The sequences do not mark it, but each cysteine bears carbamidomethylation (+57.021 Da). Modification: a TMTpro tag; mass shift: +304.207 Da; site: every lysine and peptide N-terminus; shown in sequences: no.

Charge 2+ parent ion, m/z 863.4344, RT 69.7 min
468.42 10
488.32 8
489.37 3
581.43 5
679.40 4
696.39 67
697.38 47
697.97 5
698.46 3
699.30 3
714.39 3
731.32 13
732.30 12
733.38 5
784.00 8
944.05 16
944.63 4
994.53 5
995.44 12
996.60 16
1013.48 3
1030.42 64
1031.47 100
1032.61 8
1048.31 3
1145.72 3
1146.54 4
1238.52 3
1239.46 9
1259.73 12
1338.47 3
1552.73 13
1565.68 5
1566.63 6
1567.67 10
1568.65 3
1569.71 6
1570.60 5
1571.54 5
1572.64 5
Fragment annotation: 468.42 -> b1, 488.32 -> y4, 489.37 -> y4 isotope, 581.43 -> b2, 679.40 -> b3-NH3, 696.39 -> b3, 714.39 -> y6-NH3, 731.32 -> y6, 995.44 -> b6, 1013.48 -> y9-NH3, 1030.42 -> y9, 1238.52 -> b8
Best candidate: YLDPSDQDVVDR [90%]
Elemental formula: C68[13C]7H117N17[15N]2O27 | Calculated mass: 1724.8542 Da | Source protein: Rod outer segment membrane protein 1 (Rom1, P32958) | Position in protein: 187-198 | Observed mass: 1724.854 Da | Residues whose order the peaks leave open: P4-D6, Q7-D8, V9-R12

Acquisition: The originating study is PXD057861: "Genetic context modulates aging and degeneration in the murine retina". Sample source (organism): Mus musculus. Recorded for this sample: material: retina; mixed conditions: nine mouse strains at 4, 12 and 18 months, both sexes, plus pooled carrier channel. The digesting enzyme was trypsin. MS2 spectra: CID, acquired on Orbitrap Eclipse. Fragments were measured at unit resolution, so match them within 0.5 m/z.